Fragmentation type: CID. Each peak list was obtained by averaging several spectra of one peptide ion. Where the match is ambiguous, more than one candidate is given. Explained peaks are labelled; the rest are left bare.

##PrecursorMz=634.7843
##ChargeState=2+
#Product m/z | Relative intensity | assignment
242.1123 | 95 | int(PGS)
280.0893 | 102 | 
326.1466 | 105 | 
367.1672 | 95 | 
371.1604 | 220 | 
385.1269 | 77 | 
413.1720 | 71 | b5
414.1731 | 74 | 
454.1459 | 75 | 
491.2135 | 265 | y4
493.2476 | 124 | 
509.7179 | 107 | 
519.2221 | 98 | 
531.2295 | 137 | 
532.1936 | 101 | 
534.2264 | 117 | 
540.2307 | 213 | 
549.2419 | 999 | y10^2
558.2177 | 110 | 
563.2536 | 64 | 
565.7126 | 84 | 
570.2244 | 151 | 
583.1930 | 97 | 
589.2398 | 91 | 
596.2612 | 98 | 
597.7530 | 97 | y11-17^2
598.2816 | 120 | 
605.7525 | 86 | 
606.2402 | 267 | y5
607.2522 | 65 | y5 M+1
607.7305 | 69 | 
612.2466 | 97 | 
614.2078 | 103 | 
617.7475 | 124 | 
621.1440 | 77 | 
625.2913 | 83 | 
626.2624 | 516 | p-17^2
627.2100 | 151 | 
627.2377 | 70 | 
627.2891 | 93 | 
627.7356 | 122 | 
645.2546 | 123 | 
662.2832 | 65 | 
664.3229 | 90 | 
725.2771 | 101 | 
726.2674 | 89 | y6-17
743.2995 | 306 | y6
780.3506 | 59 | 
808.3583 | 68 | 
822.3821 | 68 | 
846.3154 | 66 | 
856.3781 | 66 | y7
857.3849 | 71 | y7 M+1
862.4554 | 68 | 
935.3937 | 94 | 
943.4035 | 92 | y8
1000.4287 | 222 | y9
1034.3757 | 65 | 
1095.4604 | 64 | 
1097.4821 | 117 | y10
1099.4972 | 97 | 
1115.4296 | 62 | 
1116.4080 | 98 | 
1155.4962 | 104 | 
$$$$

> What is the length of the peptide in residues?
12 amino acid residues.

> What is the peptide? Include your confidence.
GNPGSLHDNSDR 99%

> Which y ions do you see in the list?
y4, y5, y6, y7, y8, y9 and y10.

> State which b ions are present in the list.
b5.

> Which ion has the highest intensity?
The peak at m/z 549.2419 belongs to y10^2, i.e. the last 10 residues (PGSLHDNSDR), charge 2+.